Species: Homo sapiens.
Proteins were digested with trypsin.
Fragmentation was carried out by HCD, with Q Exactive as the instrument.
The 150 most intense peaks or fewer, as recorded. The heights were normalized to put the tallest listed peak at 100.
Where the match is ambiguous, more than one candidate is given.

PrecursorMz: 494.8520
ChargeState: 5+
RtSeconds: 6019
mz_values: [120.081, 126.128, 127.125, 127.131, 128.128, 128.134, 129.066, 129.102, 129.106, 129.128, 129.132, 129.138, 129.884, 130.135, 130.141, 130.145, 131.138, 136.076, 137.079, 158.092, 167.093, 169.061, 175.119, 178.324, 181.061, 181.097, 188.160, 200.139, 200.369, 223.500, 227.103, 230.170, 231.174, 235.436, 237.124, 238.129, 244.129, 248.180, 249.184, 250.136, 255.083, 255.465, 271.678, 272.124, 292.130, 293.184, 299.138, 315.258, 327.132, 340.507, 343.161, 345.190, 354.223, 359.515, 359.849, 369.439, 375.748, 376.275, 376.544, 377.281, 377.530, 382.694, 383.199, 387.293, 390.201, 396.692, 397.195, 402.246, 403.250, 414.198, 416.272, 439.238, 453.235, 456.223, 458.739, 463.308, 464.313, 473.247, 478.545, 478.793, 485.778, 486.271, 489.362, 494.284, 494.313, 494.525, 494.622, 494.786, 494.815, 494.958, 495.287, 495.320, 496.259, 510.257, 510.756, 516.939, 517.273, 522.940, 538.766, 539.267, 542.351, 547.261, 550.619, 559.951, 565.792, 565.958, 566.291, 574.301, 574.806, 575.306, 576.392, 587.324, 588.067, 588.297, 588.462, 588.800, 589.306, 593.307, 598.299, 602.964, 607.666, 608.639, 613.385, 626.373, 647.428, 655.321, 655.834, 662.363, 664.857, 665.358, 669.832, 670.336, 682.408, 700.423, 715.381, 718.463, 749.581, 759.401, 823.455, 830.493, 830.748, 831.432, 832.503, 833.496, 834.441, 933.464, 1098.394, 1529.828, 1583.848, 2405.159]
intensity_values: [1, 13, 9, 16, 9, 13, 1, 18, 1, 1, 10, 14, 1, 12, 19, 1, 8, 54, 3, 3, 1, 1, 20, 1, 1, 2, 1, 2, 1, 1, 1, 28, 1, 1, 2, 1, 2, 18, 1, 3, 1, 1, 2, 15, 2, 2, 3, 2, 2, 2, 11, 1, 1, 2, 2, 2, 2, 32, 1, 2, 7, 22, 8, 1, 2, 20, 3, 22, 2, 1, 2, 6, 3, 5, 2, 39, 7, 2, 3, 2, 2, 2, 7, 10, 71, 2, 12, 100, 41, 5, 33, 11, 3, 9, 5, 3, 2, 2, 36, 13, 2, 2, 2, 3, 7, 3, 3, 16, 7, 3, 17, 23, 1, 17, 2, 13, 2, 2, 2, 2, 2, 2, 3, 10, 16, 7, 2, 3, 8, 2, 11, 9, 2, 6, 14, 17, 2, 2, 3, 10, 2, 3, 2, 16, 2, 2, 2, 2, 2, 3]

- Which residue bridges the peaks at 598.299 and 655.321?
  Gap: 57.022 | Match: glycine (G) | Residue mass: 57.021

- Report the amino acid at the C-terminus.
  Lysine, symbol K.

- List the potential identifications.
  [+229.1629]-C[+57.0215]HAGHLNGVYYQGGTYSK[+229.1629] - 0.99

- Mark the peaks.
  reporter (126.128), reporter (127.125), reporter (127.131), reporter (128.128), reporter (128.134), reporter (129.128), reporter (129.132), reporter (129.138), reporter (130.135), reporter (130.141), reporter (130.145), reporter (131.138), imm. Y (136.076), imm. Y iso1 (137.079), whole tag (230.170), whole tag iso1 (231.174), b7^3 (340.507), b8^3 (359.515), b8^3 iso1 (359.849), y1 (376.275), y1 iso1 (377.281), b1 (390.201), b5^2 (396.692), b5^2 iso1 (397.195), b6^2 (453.235), y2 (463.308), y2 iso1 (464.313), b7^2 (510.257), b7^2 iso1 (510.756), b8^2 (538.766), b8^2 iso1 (539.267), b9^2 (588.297), b9^2 iso1 (588.800), b9^2 iso2 (589.306), b3 (598.299), y3 (626.373), b4 (655.321), b10^2 (669.832), b10^2 iso1 (670.336), y6-H2O (823.455), y13-NH3^2 (831.432)

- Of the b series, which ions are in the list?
  b1, b3, b4, b5, b6, b7, b8, b9 and b10.